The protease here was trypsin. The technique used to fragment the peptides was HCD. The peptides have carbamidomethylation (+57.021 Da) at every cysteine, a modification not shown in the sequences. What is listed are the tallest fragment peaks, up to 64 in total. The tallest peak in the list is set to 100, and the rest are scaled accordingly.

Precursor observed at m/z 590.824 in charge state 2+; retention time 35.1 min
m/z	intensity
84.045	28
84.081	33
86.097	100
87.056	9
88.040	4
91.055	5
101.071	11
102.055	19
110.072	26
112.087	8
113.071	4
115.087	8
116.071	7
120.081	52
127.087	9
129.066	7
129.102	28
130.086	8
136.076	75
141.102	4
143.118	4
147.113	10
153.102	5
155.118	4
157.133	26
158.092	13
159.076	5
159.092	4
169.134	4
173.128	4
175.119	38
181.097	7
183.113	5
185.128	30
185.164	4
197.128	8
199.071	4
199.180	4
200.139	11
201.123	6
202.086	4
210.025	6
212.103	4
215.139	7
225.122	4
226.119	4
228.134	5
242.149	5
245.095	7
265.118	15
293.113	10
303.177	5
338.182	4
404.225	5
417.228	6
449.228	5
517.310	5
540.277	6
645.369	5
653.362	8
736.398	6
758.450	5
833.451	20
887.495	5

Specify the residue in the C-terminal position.
R (arginine).

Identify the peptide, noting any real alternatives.
- ALVPM[Oxidation]IYTTR (0.98)

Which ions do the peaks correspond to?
{"86.10": "immonium L/I", "112.09": "immonium R-NH3", "136.08": "immonium Y", "157.13": "a2", "158.09": "y1-NH3", "175.12": "y1", "185.13": "b2", "417.23": "y7-CH4SO^2+", "449.23": "y7^2+", "540.28": "y4", "653.36": "y5", "736.40": "y6-CH4SO", "833.45": "y7-CH4SO"}